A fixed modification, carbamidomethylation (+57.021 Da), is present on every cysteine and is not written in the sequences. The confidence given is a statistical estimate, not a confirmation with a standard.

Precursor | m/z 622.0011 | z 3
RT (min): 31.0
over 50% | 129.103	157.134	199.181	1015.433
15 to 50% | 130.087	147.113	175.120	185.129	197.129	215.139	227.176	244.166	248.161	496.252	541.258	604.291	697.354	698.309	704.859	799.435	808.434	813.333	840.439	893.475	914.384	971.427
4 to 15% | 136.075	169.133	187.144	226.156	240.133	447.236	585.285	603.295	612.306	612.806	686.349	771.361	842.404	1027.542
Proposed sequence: ALGTLGM(ox)TTNEKGQVVTK (prob. 60%)
Observed mass: 1862.981 Da
Identified fragments:
| m/z | ion |
|---|---|
| 147.11 | y1+ |
| 248.16 | y2+ |
| 704.86 | y13++ |
| 840.44 | y16++ |
| 185.13 | b2+ |
| 129.10 | y1-H2O+ |
| 130.09 | y1-NH3+ |
| 215.14 | y4-NH3++ |
| 808.43 | y16-CH4SO++ |
| 157.13 | a2+ |

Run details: Species listed for the study: Homo sapiens and Mus musculus. Recorded for this sample: strain: hiPSC-derived induced neurons; material: induced neurons; time: 3 weeks; extract: postsynaptic density fraction. Enzymatic digestion was performed using trypsin. The instrument was Q Exactive, and the fragmentation method was HCD.